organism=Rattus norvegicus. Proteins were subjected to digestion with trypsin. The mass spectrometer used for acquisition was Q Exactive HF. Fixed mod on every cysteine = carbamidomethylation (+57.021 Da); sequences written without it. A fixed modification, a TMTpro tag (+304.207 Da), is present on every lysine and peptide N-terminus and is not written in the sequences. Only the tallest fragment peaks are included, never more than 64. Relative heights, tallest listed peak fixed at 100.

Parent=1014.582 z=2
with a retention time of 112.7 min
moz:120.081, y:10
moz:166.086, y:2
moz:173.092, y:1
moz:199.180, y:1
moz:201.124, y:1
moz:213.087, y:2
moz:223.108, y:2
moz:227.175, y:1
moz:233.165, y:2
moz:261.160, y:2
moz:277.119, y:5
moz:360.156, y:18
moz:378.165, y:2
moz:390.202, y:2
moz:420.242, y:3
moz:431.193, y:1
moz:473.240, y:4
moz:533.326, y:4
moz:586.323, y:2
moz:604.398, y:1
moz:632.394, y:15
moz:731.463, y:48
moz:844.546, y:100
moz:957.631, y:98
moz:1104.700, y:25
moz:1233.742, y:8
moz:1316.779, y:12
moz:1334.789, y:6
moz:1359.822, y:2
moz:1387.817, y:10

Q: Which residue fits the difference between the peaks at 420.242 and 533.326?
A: The gap is 113.084, which matches leucine or isoleucine (L/I), residue mass 113.084.

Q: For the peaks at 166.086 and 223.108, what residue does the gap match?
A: Taking the difference yields 57.022, in agreement with glycine (G), residue mass 57.021.

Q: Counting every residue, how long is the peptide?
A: 16 residues in total.

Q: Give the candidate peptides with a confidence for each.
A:
1. DLVVLLFETALLSSGF (99%)

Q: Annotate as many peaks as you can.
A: 120.08 imm(F), 166.09 y1, 173.09 internal-TA, 199.18 internal-LL-CO, 201.12 internal-LS, 223.11 y2, 227.18 internal-LL, 233.17 internal-LF-CO, 261.16 internal-LF, 277.12 internal-FE, 360.16 internal-FET-H2O, 378.17 internal-FET, 390.20 internal-LFE, 420.24 b1, 533.33 b2, 604.40 a3, 632.39 b3, 731.46 b4, 844.55 b5, 957.63 b6, 1104.70 b7, 1233.74 b8, 1316.78 b9-H2O, 1334.79 b9, 1387.82 b10-H2O

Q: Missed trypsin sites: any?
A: No.